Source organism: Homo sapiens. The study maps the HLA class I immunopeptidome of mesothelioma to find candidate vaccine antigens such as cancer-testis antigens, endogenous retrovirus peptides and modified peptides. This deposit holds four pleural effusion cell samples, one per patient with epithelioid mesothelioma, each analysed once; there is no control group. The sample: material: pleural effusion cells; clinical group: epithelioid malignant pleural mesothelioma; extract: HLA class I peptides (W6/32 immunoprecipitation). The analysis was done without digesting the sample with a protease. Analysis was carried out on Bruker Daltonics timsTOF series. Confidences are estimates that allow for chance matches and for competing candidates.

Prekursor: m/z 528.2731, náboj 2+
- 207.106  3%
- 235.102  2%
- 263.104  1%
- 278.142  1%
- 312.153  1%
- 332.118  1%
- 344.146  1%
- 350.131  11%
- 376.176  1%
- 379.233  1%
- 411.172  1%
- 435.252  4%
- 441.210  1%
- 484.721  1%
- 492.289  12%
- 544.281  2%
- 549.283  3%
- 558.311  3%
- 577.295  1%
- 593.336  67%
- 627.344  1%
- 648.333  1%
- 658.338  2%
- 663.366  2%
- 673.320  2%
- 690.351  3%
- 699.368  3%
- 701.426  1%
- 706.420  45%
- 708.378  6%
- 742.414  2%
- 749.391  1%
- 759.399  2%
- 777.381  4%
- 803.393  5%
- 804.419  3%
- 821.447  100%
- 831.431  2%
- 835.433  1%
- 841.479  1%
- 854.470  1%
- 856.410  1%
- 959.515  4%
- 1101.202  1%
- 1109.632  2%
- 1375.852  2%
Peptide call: SFDITGRFL
Confidence in the match: confident
Modified residues: none | Molecular formula: C49H74N12O14 | Calculated monoisotopic mass: 1054.5447 Da | Precursor mass error: -12.4 ppm | Bonds covered: 5 of 8 | Species: Homo sapiens | Measured neutral mass: 1054.532 Da
Peak assignments:
- y4, 492.289
- y5, 593.336
- y6, 706.420
- y7, 821.447
- b2, 235.102
- b3, 350.131
- b7, 777.381
- y7-NH3, 804.419
- b3-H2O, 332.118
- a7, 749.391
- int. FD, 263.104